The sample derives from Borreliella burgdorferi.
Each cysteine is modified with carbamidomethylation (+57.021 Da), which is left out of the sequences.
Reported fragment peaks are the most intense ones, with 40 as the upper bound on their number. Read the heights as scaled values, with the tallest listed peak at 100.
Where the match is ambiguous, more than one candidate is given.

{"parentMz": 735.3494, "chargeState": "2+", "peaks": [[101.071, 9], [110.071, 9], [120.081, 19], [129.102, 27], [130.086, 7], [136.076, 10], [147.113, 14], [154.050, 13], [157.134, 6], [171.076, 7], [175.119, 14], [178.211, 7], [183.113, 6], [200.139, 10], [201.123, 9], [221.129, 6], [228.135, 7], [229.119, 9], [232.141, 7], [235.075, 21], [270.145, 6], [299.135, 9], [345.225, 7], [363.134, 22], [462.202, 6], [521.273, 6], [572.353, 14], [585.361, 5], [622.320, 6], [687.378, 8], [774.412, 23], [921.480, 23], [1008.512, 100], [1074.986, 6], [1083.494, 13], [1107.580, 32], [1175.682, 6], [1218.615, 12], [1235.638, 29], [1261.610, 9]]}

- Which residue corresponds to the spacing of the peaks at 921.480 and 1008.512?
  The spacing comes out at 87.032. That corresponds to serine (S), residue mass 87.032.

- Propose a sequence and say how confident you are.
  SM[Oxidation]QVSFSDNLLGR [high, 90%]

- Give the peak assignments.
  - 101.07: immonium Q
- 120.08: immonium F
- 171.08: b2-CH4SO
- 175.12: y1
- 200.14: internal QV-CO
- 228.14: internal QV
- 232.14: y2
- 235.08: b2
- 299.14: b3-CH4SO
- 345.23: y3
- 363.13: b3
- 462.20: b4
- 572.35: y5
- 687.38: y6
- 774.41: y7
- 921.48: y8
- 1008.51: y9
- 1107.58: y10
- 1218.62: y11-NH3
- 1235.64: y11

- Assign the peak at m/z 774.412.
  You are looking at y7 at m/z 774.412, which corresponds to the last 7 residues (SDNLLGR), charge 1+.

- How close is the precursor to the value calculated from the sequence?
  Taking 735.3563 as the calculated m/z, the error equals -9.4 ppm.

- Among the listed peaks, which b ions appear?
  b2, b3 and b4.

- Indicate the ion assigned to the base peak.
  m/z 1008.512 represents y9, namely the last 9 residues (SFSDNLLGR), charge 1+.